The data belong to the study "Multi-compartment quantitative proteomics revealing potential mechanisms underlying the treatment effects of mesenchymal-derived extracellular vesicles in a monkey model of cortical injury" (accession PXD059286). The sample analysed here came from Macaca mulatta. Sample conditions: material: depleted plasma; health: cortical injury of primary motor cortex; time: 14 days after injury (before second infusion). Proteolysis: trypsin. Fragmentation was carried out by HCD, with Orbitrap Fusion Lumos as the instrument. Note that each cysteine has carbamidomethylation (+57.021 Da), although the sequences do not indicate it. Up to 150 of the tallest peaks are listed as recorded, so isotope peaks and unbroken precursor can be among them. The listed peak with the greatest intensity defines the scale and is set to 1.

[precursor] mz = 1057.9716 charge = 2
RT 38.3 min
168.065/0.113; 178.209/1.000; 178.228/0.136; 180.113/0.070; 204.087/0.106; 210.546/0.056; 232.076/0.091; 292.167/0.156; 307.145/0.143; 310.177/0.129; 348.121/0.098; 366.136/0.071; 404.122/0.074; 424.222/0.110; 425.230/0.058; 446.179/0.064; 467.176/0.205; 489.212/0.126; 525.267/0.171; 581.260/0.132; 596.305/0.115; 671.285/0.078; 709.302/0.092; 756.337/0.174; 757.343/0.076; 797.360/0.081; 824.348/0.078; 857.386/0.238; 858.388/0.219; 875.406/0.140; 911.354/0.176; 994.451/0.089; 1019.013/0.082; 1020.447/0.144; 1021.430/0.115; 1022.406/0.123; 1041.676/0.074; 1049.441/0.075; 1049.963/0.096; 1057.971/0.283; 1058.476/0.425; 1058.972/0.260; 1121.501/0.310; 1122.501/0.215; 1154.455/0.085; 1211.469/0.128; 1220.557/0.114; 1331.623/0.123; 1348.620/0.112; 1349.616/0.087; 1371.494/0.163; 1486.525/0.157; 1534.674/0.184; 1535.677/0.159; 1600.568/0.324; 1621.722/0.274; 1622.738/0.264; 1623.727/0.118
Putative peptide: DSYKSGEQVTYTCATNYK (0.99)
Formula: C90H135N23O34S
Theoretical neutral mass: 2113.9262 Da
Matched intensity: 53%
Bonds covered: 13 of 17
Precursor neutral mass: 2113.929 Da
Order taken from the database: D1-Y3, G6-E7, Y17-K18
Explained peaks:
y2 310.177
y3 424.222
y4 525.267
y5 596.305
y6 756.337
y7 857.386
y8 1020.447
y9 1121.501
y10 1220.557
y11 1348.620
y13 1534.674
y14 1621.722
y15^2 875.406
b3 366.136
b5 581.260
b9 994.451
y2-H2O 292.167
b3-H2O 348.121
b9-NH3^2 489.212
prec^2 1057.971
y6 isotope 757.343
y7 isotope 858.388
prec^2 isotope 1058.476
prec^2 2nd isotope 1058.972
y9 isotope 1122.501
y11 isotope 1349.616
y13 isotope 1535.677
y14 isotope 1622.738
Likely also present: ACDGINDCGDQSDELCCK, 2+, precursor 1058.89. Ions: b2 232.076, y2 307.145, b4 404.122, y3 467.176, y5 709.302, y9 1154.455, y10 1211.469, y11 1371.494, y12 1486.525, y13 1600.568